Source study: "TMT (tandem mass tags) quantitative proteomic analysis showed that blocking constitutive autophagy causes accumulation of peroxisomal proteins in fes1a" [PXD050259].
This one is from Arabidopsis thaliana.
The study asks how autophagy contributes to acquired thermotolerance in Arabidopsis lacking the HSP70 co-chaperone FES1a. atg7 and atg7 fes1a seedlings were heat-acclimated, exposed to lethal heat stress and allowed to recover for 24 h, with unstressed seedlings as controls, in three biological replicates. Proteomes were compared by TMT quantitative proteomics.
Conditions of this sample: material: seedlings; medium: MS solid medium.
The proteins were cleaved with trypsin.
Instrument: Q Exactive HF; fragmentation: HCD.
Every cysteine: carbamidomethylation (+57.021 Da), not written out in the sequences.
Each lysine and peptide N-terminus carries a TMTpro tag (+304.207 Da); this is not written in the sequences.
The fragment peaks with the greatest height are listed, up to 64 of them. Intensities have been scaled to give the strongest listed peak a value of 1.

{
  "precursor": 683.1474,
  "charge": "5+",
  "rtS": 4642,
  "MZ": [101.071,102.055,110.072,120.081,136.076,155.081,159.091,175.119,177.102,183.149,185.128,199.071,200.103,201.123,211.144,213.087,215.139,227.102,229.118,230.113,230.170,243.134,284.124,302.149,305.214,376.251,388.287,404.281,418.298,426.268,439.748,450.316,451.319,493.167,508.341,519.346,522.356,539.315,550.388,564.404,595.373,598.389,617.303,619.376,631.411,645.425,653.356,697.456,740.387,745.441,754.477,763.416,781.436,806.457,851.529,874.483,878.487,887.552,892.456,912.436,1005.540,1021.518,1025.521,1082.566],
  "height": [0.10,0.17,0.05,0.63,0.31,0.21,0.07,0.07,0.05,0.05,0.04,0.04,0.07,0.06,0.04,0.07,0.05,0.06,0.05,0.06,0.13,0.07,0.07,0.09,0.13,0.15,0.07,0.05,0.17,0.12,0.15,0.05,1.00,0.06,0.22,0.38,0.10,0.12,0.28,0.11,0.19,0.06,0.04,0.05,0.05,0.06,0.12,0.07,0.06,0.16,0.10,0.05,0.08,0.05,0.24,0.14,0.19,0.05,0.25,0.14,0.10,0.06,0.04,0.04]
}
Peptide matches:
#1 AYNSN[Deamidated]GLGFGDGYVEVLAATQTPGESGK, fairly confident, 85%
#2 anything else, doubtful, 15%
Modifications: deamidation on N5
Precursor mass error: -3.5 ppm
Explained intensity: 53%
Cleavages seen: 11 of 27
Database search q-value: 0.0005
Order taken from the database: N5-G6, G8-T22, G24-E25
Fragment assignments: 101.071 Imm-Q | 102.055 Imm-E | 120.081 Imm-F | 136.076 Imm-Y | 155.081 internal PG | 185.128 internal LA | 201.123 internal VE-CO | 229.118 internal VE | 230.113 internal TQ | 284.124 internal PGE | 305.214 tag ion | 376.251 b1 | 439.748 y6²⁺ | 451.319 y1 | 508.341 y2 | 539.315 b2 | 595.373 y3 | 653.356 b3 | 740.387 b4 | 781.436 y5 | 878.487 y6 | 912.436 b6 | 1025.521 b7